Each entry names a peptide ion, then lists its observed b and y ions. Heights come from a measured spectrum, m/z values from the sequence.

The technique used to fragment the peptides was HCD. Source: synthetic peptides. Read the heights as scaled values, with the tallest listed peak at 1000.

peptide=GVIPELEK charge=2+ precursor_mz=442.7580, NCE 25
moz = 615.335 abundance = 1000 ann = y5, moz = 728.419 abundance = 220 ann = y6, moz = 364.713 abundance = 174 ann = y6^2, moz = 157.097 abundance = 141 ann = b2, moz = 308.171 abundance = 119 ann = y5^2, moz = 270.181 abundance = 95 ann = b3, moz = 389.239 abundance = 44 ann = y3, moz = 518.282 abundance = 19 ann = y4
moz = 276.155 abundance = 15 ann = y2, moz = 147.113 abundance = 10 ann = y1, moz = 367.234 abundance = 4 ann = b4, moz = 738.403 abundance = 1 ann = b7, moz = 414.247 abundance = 1 ann = y7^2, moz = 496.277 abundance = 1 ann = b5, moz = 609.361 abundance = 1 ann = b6

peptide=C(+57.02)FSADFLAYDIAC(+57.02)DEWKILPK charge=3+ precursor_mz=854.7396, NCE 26
moz = 1128.056 abundance = 1000 ann = y19^2, moz = 308.106 abundance = 489 ann = b2, moz = 244.166 abundance = 480 ann = y2, moz = 1049.022 abundance = 346 ann = y17^2, moz = 861.432 abundance = 310 ann = y14^2, moz = 991.508 abundance = 299 ann = y16^2, moz = 1084.540 abundance = 295 ann = y18^2, moz = 917.974 abundance = 205 ann = y15^2
moz = 825.913 abundance = 172 ann = y13^2, moz = 395.138 abundance = 159 ann = b3, moz = 1201.590 abundance = 126 ann = y20^2, moz = 1259.645 abundance = 67 ann = y10, moz = 357.250 abundance = 65 ann = y3, moz = 147.113 abundance = 52 ann = y1, moz = 630.326 abundance = 44 ann = y10^2

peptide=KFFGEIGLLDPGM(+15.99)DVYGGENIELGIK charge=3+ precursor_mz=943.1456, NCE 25
moz = 1120.604 abundance = 1000 ann = b10, moz = 1192.621 abundance = 992 ann = y11, moz = 854.417 abundance = 924 ann = y16^2, moz = 1029.557 abundance = 877 ann = y10, moz = 1005.577 abundance = 394 ann = b9, moz = 722.387 abundance = 234 ann = b6, moz = 972.536 abundance = 228 ann = y9, moz = 892.493 abundance = 227 ann = b8
moz = 768.874 abundance = 211 ann = b14^2, moz = 596.814 abundance = 200 ann = y11^2, moz = 818.408 abundance = 194 ann = b15^2, moz = 317.218 abundance = 180 ann = y3, moz = 911.930 abundance = 161 ann = y17^2, moz = 559.345 abundance = 147 ann = y5, moz = 430.302 abundance = 146 ann = y4, moz = 609.303 abundance = 126 ann = b5
moz = 1406.716 abundance = 110 ann = y13, moz = 786.472 abundance = 103 ann = y7, moz = 147.113 abundance = 96 ann = y1, moz = 779.409 abundance = 85 ann = b7, moz = 915.515 abundance = 77 ann = y8, moz = 1291.689 abundance = 73 ann = y12, moz = 899.940 abundance = 64 ann = b16^2, moz = 1274.678 abundance = 55 ann = b12
moz = 1635.809 abundance = 50 ann = b15, moz = 711.360 abundance = 49 ann = b13^2, moz = 672.429 abundance = 47 ann = y6, moz = 637.843 abundance = 39 ann = b12^2, moz = 928.450 abundance = 38 ann = b17^2, moz = 1536.740 abundance = 37 ann = b14, moz = 423.239 abundance = 34 ann = b3, moz = 968.472 abundance = 27 ann = y18^2
moz = 260.197 abundance = 24 ann = y2, moz = 646.348 abundance = 23 ann = y12^2, moz = 1421.713 abundance = 22 ann = b13, moz = 276.171 abundance = 21 ann = b2, moz = 1135.046 abundance = 21 ann = b21^2, moz = 1707.826 abundance = 19 ann = y16, moz = 1276.633 abundance = 18 ann = y24^2, moz = 1053.525 abundance = 18 ann = y20^2
moz = 480.261 abundance = 17 ann = b4, moz = 560.805 abundance = 15 ann = b10^2, moz = 1610.773 abundance = 14 ann = y15, moz = 1110.067 abundance = 12 ann = y21^2, moz = 515.282 abundance = 7 ann = y10^2

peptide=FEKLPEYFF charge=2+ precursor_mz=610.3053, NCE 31
moz = 166.086 abundance = 1000 ann = y1, moz = 313.155 abundance = 749 ann = y2, moz = 907.456 abundance = 708 ann = b7, moz = 518.297 abundance = 473 ann = b4, moz = 744.393 abundance = 368 ann = b6, moz = 277.118 abundance = 247 ann = b2, moz = 702.313 abundance = 180 ann = y5, moz = 943.492 abundance = 175 ann = y7
moz = 405.213 abundance = 145 ann = b3, moz = 1054.524 abundance = 96 ann = b8, moz = 615.350 abundance = 58 ann = b5, moz = 454.232 abundance = 53 ann = b7^2

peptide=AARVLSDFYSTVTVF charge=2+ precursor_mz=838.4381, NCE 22
moz = 706.364 abundance = 1000 ann = b13^2, moz = 1310.674 abundance = 395 ann = b12, moz = 265.155 abundance = 368 ann = y2, moz = 366.202 abundance = 279 ann = y3, moz = 655.841 abundance = 258 ann = b12^2, moz = 1023.526 abundance = 234 ann = b9, moz = 1411.722 abundance = 177 ann = b13, moz = 606.306 abundance = 172 ann = b11^2
moz = 755.899 abundance = 156 ann = b14^2, moz = 1110.558 abundance = 152 ann = b10, moz = 512.267 abundance = 140 ann = b9^2, moz = 1211.605 abundance = 139 ann = b11, moz = 511.335 abundance = 135 ann = b5, moz = 860.462 abundance = 131 ann = b8, moz = 713.394 abundance = 89 ann = b7, moz = 555.783 abundance = 77 ann = b10^2
moz = 166.086 abundance = 67 ann = y1, moz = 465.271 abundance = 65 ann = y4, moz = 598.367 abundance = 52 ann = b6, moz = 398.251 abundance = 51 ann = b4, moz = 299.183 abundance = 45 ann = b3, moz = 566.318 abundance = 29 ann = y5, moz = 653.350 abundance = 29 ann = y6, moz = 430.735 abundance = 17 ann = b8^2
moz = 1510.790 abundance = 13 ann = b14, moz = 816.414 abundance = 13 ann = y7, moz = 143.081 abundance = 4 ann = b2

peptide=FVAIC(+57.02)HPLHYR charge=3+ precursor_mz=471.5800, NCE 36
moz = 685.378 abundance = 1000 ann = y5, moz = 822.437 abundance = 165 ann = y6, moz = 982.468 abundance = 151 ann = y7, moz = 175.119 abundance = 113 ann = y1, moz = 475.241 abundance = 110 ann = y3, moz = 247.144 abundance = 103 ann = b2, moz = 491.737 abundance = 81 ann = y7^2, moz = 588.325 abundance = 77 ann = y4
moz = 411.722 abundance = 76 ann = y6^2, moz = 338.182 abundance = 71 ann = y2, moz = 583.798 abundance = 67 ann = y9^2, moz = 343.193 abundance = 48 ann = y5^2, moz = 548.279 abundance = 21 ann = y8^2, moz = 1095.552 abundance = 12 ann = y8, moz = 318.181 abundance = 11 ann = b3, moz = 633.332 abundance = 11 ann = y10^2
moz = 238.124 abundance = 8 ann = y3^2, moz = 538.279 abundance = 5 ann = b9^2

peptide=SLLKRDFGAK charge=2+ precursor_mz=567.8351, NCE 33
moz = 147.113 abundance = 1000 ann = y1, moz = 713.430 abundance = 921 ann = b6, moz = 422.240 abundance = 844 ann = y4, moz = 934.547 abundance = 833 ann = y8, moz = 988.557 abundance = 761 ann = b9, moz = 201.123 abundance = 635 ann = b2, moz = 467.777 abundance = 581 ann = y8^2, moz = 821.463 abundance = 563 ann = y7
moz = 917.520 abundance = 465 ann = b8, moz = 693.368 abundance = 351 ann = y6, moz = 218.150 abundance = 299 ann = y2, moz = 524.319 abundance = 210 ann = y9^2, moz = 275.171 abundance = 195 ann = y3, moz = 860.499 abundance = 136 ann = b7, moz = 494.782 abundance = 133 ann = b9^2, moz = 411.235 abundance = 115 ann = y7^2
moz = 459.264 abundance = 113 ann = b8^2

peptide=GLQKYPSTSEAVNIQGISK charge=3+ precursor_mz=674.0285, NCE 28
moz = 759.436 abundance = 1000 ann = y7, moz = 581.791 abundance = 525 ann = b11^2, moz = 858.504 abundance = 476 ann = y8, moz = 532.309 abundance = 378 ann = y5, moz = 546.272 abundance = 369 ann = b10^2, moz = 929.541 abundance = 275 ann = y9, moz = 404.250 abundance = 271 ann = y4, moz = 645.393 abundance = 253 ann = y6
moz = 1162.574 abundance = 226 ann = b11, moz = 234.145 abundance = 216 ann = y2, moz = 875.462 abundance = 199 ann = b8, moz = 688.346 abundance = 130 ann = b13^2, moz = 631.325 abundance = 122 ann = b12^2, moz = 1091.537 abundance = 116 ann = b10, moz = 147.113 abundance = 82 ann = y1, moz = 744.888 abundance = 60 ann = b14^2
moz = 1145.616 abundance = 57 ann = y11, moz = 438.235 abundance = 57 ann = b8^2, moz = 1058.584 abundance = 57 ann = y10, moz = 171.113 abundance = 51 ann = b2, moz = 1261.642 abundance = 46 ann = b12, moz = 429.756 abundance = 43 ann = y8^2, moz = 380.222 abundance = 40 ann = y7^2, moz = 347.229 abundance = 37 ann = y3
moz = 299.171 abundance = 35 ann = b3

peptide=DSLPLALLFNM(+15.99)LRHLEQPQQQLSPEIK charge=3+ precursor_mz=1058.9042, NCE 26
moz = 1430.281 abundance = 1000 ann = y24^2, moz = 1004.538 abundance = 917 ann = b17^2, moz = 1167.637 abundance = 869 ann = y10, moz = 486.292 abundance = 827 ann = y4, moz = 1233.152 abundance = 821 ann = y20^2, moz = 1176.610 abundance = 716 ann = y19^2, moz = 1289.694 abundance = 626 ann = y21^2, moz = 875.987 abundance = 394 ann = b15^2
moz = 940.509 abundance = 394 ann = b16^2, moz = 819.445 abundance = 392 ann = b14^2, moz = 260.197 abundance = 389 ann = y2, moz = 1103.076 abundance = 375 ann = y18^2, moz = 1325.213 abundance = 362 ann = y22^2, moz = 1345.210 abundance = 356 ann = b23^2, moz = 597.324 abundance = 353 ann = b6, moz = 573.324 abundance = 349 ann = y5
moz = 710.408 abundance = 346 ann = b7, moz = 972.537 abundance = 317 ann = y16^2, moz = 1458.258 abundance = 278 ann = b25^2, moz = 1295.695 abundance = 246 ann = y11, moz = 203.066 abundance = 244 ann = b2, moz = 837.944 abundance = 240 ann = y14^2, moz = 147.113 abundance = 216 ann = y1, moz = 1301.694 abundance = 215 ann = b22^2
moz = 1381.755 abundance = 213 ann = y23^2, moz = 413.203 abundance = 184 ann = b4, moz = 1424.738 abundance = 180 ann = y12, moz = 942.525 abundance = 180 ann = y8, moz = 526.287 abundance = 171 ann = b5, moz = 915.995 abundance = 121 ann = y15^2, moz = 316.150 abundance = 119 ann = b3, moz = 823.492 abundance = 119 ann = b8

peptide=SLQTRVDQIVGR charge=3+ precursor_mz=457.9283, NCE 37
moz = 586.331 abundance = 1000 ann = b5, moz = 522.301 abundance = 418 ann = y9^2, moz = 175.119 abundance = 312 ann = y1, moz = 331.209 abundance = 302 ann = y3, moz = 572.352 abundance = 287 ann = y5, moz = 232.140 abundance = 168 ann = y2, moz = 201.123 abundance = 165 ann = b2, moz = 687.378 abundance = 160 ann = y6
moz = 444.293 abundance = 148 ann = y4, moz = 786.447 abundance = 126 ann = y7, moz = 800.426 abundance = 80 ann = b7, moz = 471.778 abundance = 70 ann = y8^2, moz = 642.873 abundance = 54 ann = y11^2, moz = 928.485 abundance = 46 ann = b8, moz = 685.399 abundance = 13 ann = b6, moz = 329.182 abundance = 12 ann = b3

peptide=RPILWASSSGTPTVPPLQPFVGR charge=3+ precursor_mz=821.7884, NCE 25
moz = 1010.578 abundance = 1000 ann = y9, moz = 505.793 abundance = 777 ann = y9^2, moz = 1156.611 abundance = 323 ann = b11, moz = 1453.780 abundance = 234 ann = b14, moz = 654.377 abundance = 160 ann = y12^2, moz = 578.809 abundance = 119 ann = b11^2, moz = 677.859 abundance = 112 ann = b13^2, moz = 727.394 abundance = 108 ann = b14^2
moz = 913.525 abundance = 83 ann = y8, moz = 575.330 abundance = 58 ann = y5, moz = 911.510 abundance = 43 ann = b8, moz = 1055.563 abundance = 29 ann = b10, moz = 1354.711 abundance = 28 ann = b13, moz = 1109.647 abundance = 24 ann = y10, moz = 775.920 abundance = 23 ann = b15^2, moz = 555.327 abundance = 18 ann = y10^2
moz = 175.119 abundance = 17 ann = y1, moz = 528.285 abundance = 16 ann = b10^2, moz = 232.140 abundance = 14 ann = y2

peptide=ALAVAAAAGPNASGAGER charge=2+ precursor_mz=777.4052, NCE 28
moz = 915.428 abundance = 1000 ann = y10, moz = 986.465 abundance = 565 ann = y11, moz = 858.406 abundance = 504 ann = y9, moz = 1057.502 abundance = 425 ann = y12, moz = 1128.539 abundance = 316 ann = y13, moz = 256.166 abundance = 312 ann = b3, moz = 1199.576 abundance = 307 ann = y14, moz = 497.308 abundance = 292 ann = b6
moz = 568.345 abundance = 234 ann = b7, moz = 426.271 abundance = 163 ann = b5, moz = 355.234 abundance = 154 ann = b4, moz = 639.382 abundance = 105 ann = b8, moz = 185.128 abundance = 92 ann = b2, moz = 175.119 abundance = 56 ann = y1, moz = 576.274 abundance = 52 ann = y6, moz = 696.404 abundance = 46 ann = b9
moz = 489.242 abundance = 35 ann = y5, moz = 1298.645 abundance = 33 ann = y15, moz = 361.183 abundance = 32 ann = y3, moz = 647.311 abundance = 32 ann = y7, moz = 1369.682 abundance = 22 ann = y16, moz = 564.773 abundance = 21 ann = y13^2, moz = 493.736 abundance = 20 ann = y11^2, moz = 529.255 abundance = 17 ann = y12^2
moz = 600.292 abundance = 16 ann = y14^2